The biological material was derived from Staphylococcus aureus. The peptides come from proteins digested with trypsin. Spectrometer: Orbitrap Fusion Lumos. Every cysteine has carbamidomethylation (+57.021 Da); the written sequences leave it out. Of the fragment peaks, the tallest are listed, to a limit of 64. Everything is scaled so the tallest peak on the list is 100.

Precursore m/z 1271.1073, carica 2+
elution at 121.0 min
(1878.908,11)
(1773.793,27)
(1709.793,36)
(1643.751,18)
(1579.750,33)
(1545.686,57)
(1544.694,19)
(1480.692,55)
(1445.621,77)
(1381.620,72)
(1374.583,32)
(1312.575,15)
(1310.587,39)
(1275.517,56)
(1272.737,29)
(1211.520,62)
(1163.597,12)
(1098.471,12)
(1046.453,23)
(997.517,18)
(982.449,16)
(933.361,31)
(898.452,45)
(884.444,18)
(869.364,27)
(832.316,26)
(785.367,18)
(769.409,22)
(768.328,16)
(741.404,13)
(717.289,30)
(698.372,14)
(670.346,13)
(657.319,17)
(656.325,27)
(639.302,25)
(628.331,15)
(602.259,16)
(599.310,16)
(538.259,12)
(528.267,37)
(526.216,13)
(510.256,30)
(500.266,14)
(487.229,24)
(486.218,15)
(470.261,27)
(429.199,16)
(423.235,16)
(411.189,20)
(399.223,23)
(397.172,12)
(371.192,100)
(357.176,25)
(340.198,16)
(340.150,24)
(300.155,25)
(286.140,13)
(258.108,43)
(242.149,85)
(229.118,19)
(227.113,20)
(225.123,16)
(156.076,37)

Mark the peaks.
156.076: y1 | 225.123: b2-NH3 | 227.113: y2 | 229.118: EV internal | 242.149: b2 | 258.108: QE internal | 286.140: VEG internal | 300.155: EGL internal | 340.198: y3 | 357.176: QEV internal | 371.192: b3 | 399.223: VEGL internal | 423.235: y4-CH4SO | 429.199: EGLE internal | 470.261: b4 | 486.218: QEVE internal | 487.229: y4 | 538.259: y5-CH4SO | 599.310: b5 | 602.259: y5 | 628.331: a6 | 639.302: b6-NH3 | 656.325: b6 | 717.289: y6 | 769.409: b7 | 832.316: y7 | 869.364: y8-CH4SO | 898.452: b8 | 933.361: y8 | 982.449: y9-CH4SO | 997.517: b9 | 1046.453: y9 | 1211.520: y11-CH4SO | 1275.517: y11 | 1310.587: y12-CH4SO | 1374.583: y12 | 1381.620: y13-CH4SO | 1445.621: y13 | 1480.692: y14-CH4SO | 1544.694: y14 | 1579.750: y15-CH4SO | 1643.751: y15 | 1878.908: y18-CH4SO

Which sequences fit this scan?
IQEVEGLEVVAVNDLTDDDM[Oxidation]LAH (99%)